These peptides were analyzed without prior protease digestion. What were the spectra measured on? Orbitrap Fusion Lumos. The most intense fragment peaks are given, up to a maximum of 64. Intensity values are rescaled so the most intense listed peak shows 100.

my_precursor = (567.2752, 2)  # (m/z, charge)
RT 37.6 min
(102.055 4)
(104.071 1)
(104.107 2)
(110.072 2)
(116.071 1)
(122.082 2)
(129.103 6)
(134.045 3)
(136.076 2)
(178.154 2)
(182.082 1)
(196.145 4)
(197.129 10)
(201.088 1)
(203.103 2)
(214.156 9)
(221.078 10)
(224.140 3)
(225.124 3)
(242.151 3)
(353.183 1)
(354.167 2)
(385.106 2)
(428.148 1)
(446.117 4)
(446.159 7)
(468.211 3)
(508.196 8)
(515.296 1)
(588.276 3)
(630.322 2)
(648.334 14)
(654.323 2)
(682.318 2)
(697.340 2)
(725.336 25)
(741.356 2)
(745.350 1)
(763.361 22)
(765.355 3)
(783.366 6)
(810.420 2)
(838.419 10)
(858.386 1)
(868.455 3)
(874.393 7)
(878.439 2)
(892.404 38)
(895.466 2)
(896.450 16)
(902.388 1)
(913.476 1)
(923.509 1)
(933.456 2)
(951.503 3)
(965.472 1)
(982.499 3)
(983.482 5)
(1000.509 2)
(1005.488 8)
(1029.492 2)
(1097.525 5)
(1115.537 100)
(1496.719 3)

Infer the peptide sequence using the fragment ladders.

The precursor, m/z 567.2752 with charge state 2+, has neutral mass 1132.536 Da.

y ladder, starting at 19.018 for water plus a proton, read from the C-terminus:
y1 134.045: +115.027 = D
y2 221.078: +87.033 = S
y? 648.334: +427.256 = a gap that this step does not resolve
y? 763.361: +115.027 = D
y? 892.404: +129.043 = E
y? 1005.488: +113.084 = L/I
The whole peptide (MH+) lies 128.06 above the last y ion, matching Q

b ions read from the N-terminal end; the starting point is a proton (1.007):
b2 242.151: +241.144 = possibly L/I + Q
b? 913.476: +671.325 = a gap that this step does not resolve
b? 1000.509: +87.033 = S
From the last b ion to the whole peptide (MH+ - H2O): 115.02 = D

Result: QLED<gap 427.256>SD, incomplete where a mass is shown. I and L are not distinguished.

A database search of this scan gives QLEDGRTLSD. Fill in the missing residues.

GRTL weighs 427.254, for the gap of 427.256.
The whole peptide comes to 1132.536 Da, against 1132.536 measured.

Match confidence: 0.99
Annotation: 134.05 [y1], 221.08 [y2], 648.33 [y6], 763.36 [y7], 892.40 [y8], 1005.49 [y9], 242.15 [b2], 913.48 [b8], 1000.51 [b9], 630.32 [y6-H2O], 745.35 [y7-H2O], 874.39 [y8-H2O], 224.14 [b2-H2O], 225.12 [b2-NH3], 353.18 [b3-H2O], 354.17 [b3-NH3], 468.21 [b4-H2O], 682.32 [b6-NH3], 783.37 [b7-NH3], 895.47 [b8-H2O], 896.45 [b8-NH3], 982.50 [b9-H2O], 983.48 [b9-NH3], 214.16 [a2], 102.06 [imm(E)]